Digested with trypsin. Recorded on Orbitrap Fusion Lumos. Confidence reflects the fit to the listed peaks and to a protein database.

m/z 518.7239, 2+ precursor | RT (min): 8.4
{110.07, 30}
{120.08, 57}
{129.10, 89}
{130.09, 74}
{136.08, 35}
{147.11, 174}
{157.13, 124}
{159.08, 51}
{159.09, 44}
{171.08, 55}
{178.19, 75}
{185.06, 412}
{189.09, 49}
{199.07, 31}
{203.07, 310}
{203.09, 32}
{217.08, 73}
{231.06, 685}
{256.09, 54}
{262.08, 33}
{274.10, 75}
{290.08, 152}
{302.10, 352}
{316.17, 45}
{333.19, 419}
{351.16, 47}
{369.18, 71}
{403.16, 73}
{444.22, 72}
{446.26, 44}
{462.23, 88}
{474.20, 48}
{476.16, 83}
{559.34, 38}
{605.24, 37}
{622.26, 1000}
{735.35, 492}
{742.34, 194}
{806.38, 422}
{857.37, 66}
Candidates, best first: {"DDAIC[Carbamidomethyl]EWK": "99%"}
Elemental formula: C44H65N11O16S
Measured neutral mass: 1035.433 Da
Order taken from the database: none
Ions assigned:
147.11 y1
333.19 y2
462.23 y3
622.26 y4
735.35 y5
806.38 y6
231.06 b2
302.10 b3
129.10 y1-H2O
130.09 y1-NH3
316.17 y2-NH3
444.22 y3-H2O
605.24 y4-NH3
203.07 a2
274.10 a3
262.08 C[Carbamidomethyl]E-CO internal
290.08 C[Carbamidomethyl]E internal
403.16 IC[Carbamidomethyl]E internal
476.16 C[Carbamidomethyl]EW internal
159.09 imm W